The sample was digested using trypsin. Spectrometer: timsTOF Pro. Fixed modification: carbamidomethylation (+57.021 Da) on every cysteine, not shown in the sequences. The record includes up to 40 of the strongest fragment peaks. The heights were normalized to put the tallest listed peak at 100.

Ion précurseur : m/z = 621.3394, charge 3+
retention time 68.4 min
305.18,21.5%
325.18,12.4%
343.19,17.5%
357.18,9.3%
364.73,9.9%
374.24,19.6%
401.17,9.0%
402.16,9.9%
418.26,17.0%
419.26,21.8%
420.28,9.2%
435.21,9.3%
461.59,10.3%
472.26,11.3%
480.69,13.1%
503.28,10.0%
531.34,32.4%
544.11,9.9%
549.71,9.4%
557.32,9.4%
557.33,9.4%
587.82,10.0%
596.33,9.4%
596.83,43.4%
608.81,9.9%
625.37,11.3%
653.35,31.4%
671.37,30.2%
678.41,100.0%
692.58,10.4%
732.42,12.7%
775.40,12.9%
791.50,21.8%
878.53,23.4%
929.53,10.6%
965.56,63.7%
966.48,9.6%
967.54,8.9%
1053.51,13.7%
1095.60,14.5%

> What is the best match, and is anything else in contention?
TLTQLNPESSLFIIASK
Confidence: 0.98

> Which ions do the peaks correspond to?
305.18 -> y3, 418.26 -> y4, 531.34 -> y5, 678.41 -> y6, 791.50 -> y7, 878.53 -> y8, 965.56 -> y9, 596.33 -> y11^2, 653.35 -> y12^2, 557.33 -> b5, 671.37 -> b6, 587.82 -> y11-17^2, 966.48 -> b9-18, 1053.51 -> b10-18, 325.18 -> internal LNP, 343.19 -> internal LTQ

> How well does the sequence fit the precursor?
The computed m/z is 621.3472; the error is therefore -12.5 ppm.

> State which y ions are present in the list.
y3, y4, y5, y6, y7, y8, y9, y11 and y12.